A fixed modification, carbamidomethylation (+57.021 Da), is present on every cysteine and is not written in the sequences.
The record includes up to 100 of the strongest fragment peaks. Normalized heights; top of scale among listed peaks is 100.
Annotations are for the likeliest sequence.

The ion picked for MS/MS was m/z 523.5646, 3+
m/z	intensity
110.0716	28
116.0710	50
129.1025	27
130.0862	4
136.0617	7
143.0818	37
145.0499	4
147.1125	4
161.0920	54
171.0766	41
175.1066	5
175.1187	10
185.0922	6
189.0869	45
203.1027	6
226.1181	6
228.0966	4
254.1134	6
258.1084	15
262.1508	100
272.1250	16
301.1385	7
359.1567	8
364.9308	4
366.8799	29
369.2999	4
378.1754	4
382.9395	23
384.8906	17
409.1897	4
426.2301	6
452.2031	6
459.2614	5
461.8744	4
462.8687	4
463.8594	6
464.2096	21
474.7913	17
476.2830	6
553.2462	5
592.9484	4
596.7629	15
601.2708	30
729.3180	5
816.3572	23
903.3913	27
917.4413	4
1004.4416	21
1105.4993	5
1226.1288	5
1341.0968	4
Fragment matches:
y2 262.1508
a2 161.0920
b2 189.0869
b2-H2O 171.0766
y5 601.2708
Imm-H 110.0716
y8 903.3913
y7 816.3572
y4 464.2096
y9 1004.4416
b3-H2O 272.1250
b12^2+ 596.7629
y1 175.1187
b4-H2O 359.1567
y5^2+ 301.1385
internal TT-H2O 185.0922
internal TT 203.1027
y8^2+ 452.2031
y10 1105.4993
y6 729.3180
b11^2+ 553.2462
internal TT-CO 175.1066
Best candidate: STTSSTTSSQHSDSR - 0.99
Modified residues: none
Calculated monoisotopic mass: 1567.6710 Da
Error: +0.6 ppm
Source protein: Heat shock protein (SFRICE004566.2, A0A2H1V2G5)
Organism: Spodoptera frugiperda

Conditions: The study's record names Spodoptera frugiperda and Trichoplusia ni. Experimental condition: strain: Sf21; material: cells; extract: tryptic peptides, high pH reversed-phase prefractionated; method: MaxQuant Andromeda peak list, HCD FTMS. Protease for the digest: trypsin. Fragment peaks have been charge-reduced to 1+ wherever their charge could be determined.